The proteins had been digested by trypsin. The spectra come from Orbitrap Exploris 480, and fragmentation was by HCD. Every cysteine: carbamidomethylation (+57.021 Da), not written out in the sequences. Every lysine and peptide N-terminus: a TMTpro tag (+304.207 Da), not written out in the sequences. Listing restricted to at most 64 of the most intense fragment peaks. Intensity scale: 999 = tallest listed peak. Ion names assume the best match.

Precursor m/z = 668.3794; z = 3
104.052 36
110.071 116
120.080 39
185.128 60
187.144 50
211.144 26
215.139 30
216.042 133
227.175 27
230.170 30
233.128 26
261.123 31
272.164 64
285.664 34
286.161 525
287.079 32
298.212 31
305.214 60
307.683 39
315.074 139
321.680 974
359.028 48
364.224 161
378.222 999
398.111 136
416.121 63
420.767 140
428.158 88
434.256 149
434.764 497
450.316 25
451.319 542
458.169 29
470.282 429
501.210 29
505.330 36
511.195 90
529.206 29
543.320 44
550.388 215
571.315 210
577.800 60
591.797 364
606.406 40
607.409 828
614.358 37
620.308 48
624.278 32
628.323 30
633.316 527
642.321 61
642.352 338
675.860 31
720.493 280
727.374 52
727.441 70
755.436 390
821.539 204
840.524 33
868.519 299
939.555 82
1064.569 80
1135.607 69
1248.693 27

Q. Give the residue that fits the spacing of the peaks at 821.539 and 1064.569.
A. gap=243.030; residue=tyrosine (Y) with phosphorylation; residue mass=243.030

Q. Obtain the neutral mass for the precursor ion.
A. That works out to 2002.116 Da: (m/z − 1.00728) × 3.

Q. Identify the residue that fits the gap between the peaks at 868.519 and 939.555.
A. Measured gap 71.036 versus residue mass 71.037: a match to alanine (A).

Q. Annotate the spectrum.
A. 451.319 y1+ +K; 550.388 y2+ +V; 607.409 y3+ +G; 720.493 y4+ +L; 821.539 y5+ +T; 1064.569 y6+ +Y(+79.97); 1135.607 y7+ +A; 1248.693 y8+ +L; 434.256 b1+ +E; 571.315 b2+ +H; 286.161 b2++; 642.352 b3+ +A; 321.680 b3++; 755.436 b4+ +L; 378.222 b4++; 868.519 b5+ +L; 434.764 b5++; 939.555 b6+ +A; 470.282 b6++; 591.797 b7++ +Y(+79.97); 642.321 b8++ +T; 727.374 b10++ +LG; 633.316 b8-H2O++; 543.320 a2+; 614.358 a3+; 727.441 a4+; 840.524 a5+; 185.128 int. AL; 187.144 int. TL-CO; 215.139 int. TL; 227.175 int. LL; 287.079 int. AY(+79.97)-CO; 298.212 int. ALL; 315.074 int. AY(+79.97); 398.111 int. AY(+79.97)T-H2O; 416.121 int. AY(+79.97)T; 428.158 int. LAY(+79.97); 458.169 int. Y(+79.97)TL; 529.206 int. LAY(+79.97)T; 110.071 Imm-H; 216.042 Imm-Y(ph); 305.214 cleaved tag

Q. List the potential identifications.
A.
  EHALLAY(+79.97)TLGVK (0.99)

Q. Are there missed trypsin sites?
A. No missed sites.

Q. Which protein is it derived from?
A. Elongation factor 1-alpha 1 (EEF1A1, P68104), residues 135 to 146 (shared; other genes: 2).

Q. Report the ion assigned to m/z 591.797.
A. The ion observed at m/z 591.797 is b7++. It represents the first 7 residues (EHALLAY), charge 2+.